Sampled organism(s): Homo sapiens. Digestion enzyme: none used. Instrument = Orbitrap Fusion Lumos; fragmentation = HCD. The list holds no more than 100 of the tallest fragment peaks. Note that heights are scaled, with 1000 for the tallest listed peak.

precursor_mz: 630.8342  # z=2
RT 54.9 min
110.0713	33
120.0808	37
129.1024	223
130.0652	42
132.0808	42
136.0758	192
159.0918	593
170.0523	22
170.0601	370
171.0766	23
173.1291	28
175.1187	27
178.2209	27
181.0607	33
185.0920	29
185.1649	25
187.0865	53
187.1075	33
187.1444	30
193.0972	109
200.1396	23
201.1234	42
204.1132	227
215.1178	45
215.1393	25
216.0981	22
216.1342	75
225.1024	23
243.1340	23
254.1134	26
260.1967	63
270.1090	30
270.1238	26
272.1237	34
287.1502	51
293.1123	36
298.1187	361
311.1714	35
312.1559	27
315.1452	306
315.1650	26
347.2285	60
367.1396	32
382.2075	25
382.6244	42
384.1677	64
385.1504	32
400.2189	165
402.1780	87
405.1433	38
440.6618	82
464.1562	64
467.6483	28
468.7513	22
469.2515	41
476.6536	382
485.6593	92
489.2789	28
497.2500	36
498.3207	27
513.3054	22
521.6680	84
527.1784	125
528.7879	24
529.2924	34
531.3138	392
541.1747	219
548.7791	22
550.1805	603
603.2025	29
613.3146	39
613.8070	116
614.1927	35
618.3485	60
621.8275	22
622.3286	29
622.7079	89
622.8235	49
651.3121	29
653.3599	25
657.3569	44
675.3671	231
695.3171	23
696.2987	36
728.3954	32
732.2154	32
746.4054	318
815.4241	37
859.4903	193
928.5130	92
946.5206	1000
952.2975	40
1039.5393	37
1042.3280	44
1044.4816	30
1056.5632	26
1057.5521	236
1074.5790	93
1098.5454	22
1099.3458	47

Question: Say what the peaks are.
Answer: immonium W at 159.0918 | internal-SL-CO at 173.1291 | internal-SP at 185.0920 | internal-SL at 201.1234 | internal-QS at 216.0981 | internal-SK at 216.1342 | internal-SPS-H2O at 254.1134 | y2 at 260.1967 | internal-SPS at 272.1237 | a2 at 287.1502 | b2-NH3 at 298.1187 | b2 at 315.1452 | y3 at 347.2285 | b3-H2O at 384.1677 | b3-NH3 at 385.1504 | internal-QSLA at 400.2189 | b3 at 402.1780 | b4-H2O at 497.2500 | y5-H2O at 513.3054 | y11-H2O++ at 528.7879 | y5 at 531.3138 | y6 at 618.3485 | precursor-H2O++ at 621.8275 | precursor-H2O++ iso1 at 622.3286 | y7-H2O at 657.3569 | y7 at 675.3671 | y8-H2O at 728.3954 | y8 at 746.4054 | y9 at 859.4903 | y10-H2O at 928.5130 | y10 at 946.5206 | y11-H2O at 1056.5632 | y11-NH3 at 1057.5521 | y11 at 1074.5790

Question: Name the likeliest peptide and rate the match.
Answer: WQSLAGSPSSKL [99%]